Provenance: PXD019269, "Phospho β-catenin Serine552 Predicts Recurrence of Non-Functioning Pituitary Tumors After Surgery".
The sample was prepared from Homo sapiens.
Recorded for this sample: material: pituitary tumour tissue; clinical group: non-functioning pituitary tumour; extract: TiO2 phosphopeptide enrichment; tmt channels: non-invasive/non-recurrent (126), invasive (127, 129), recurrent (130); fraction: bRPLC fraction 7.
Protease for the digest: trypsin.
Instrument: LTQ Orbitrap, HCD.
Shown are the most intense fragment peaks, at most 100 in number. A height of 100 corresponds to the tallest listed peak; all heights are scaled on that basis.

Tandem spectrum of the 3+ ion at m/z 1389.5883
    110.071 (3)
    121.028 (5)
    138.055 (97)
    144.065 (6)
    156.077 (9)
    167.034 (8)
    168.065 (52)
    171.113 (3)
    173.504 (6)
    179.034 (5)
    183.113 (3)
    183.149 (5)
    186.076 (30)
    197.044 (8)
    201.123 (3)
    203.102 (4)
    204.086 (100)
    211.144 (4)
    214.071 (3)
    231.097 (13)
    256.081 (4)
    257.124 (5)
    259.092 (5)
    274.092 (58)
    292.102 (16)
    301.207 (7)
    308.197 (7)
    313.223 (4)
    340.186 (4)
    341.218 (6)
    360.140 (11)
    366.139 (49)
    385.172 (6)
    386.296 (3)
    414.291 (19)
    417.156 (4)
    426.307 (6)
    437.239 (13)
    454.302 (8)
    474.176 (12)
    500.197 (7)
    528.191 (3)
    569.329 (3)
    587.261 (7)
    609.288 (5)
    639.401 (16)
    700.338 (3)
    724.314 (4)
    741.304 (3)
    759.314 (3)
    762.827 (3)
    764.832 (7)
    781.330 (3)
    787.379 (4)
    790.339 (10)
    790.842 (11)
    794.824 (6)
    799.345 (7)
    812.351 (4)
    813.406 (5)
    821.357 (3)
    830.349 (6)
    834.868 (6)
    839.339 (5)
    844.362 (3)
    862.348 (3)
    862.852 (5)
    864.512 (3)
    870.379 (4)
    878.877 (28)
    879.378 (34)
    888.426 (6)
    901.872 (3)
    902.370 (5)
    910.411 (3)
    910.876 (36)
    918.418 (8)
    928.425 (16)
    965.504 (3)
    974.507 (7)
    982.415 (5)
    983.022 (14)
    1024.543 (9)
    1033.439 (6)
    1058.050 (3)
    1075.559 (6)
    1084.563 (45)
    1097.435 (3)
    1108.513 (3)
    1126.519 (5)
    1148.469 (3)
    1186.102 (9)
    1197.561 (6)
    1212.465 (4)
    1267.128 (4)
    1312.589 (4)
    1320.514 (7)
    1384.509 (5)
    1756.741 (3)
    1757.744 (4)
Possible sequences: {"LGLGIDEDDPTADDTSAAVTEEMPPLEGDDDTSRM(+15.99)EEVD": "probable, 90%"}
PTMs: oxidation on M35
Chemical formula: C168H264N42O77S2
Theoretical neutral mass: 4165.7475 Da
Intensity explained: 22%
Bond coverage: 15 of 38
Protein match: Heat shock protein HSP 90-alpha (HSP90AA1, P07900)
Species: Homo sapiens
Ions assigned: y16^2+ = 910.876 | y16-64^2+ iso1 = 879.378 | y16-64^2+ = 878.877 | b9 = 928.425 | y8-64 = 918.418 | b5 = 454.302 | y12-64 = 1320.514 | y15-64^2+ = 830.349 | b4 = 341.218 | b12 = 1197.561 | y9-64 = 1033.439 | a5 = 426.307 | b8 = 813.406 | y12 = 1384.509 | y8 = 982.415 | y16-17^2+ = 902.370 | b11 = 1126.519 | y15^2+ iso1 = 862.852 | b13 = 1312.589 | y10 = 1212.465 | a4 = 313.223 | b9-18 = 910.411 | y9 = 1097.435 | y15^2+ = 862.348 | b6 = 569.329 | y10-64 = 1148.469 | b11-18 = 1108.513 | y16-18^2+ = 901.872 | b34-17^2+ = 1756.741 | b2 = 171.113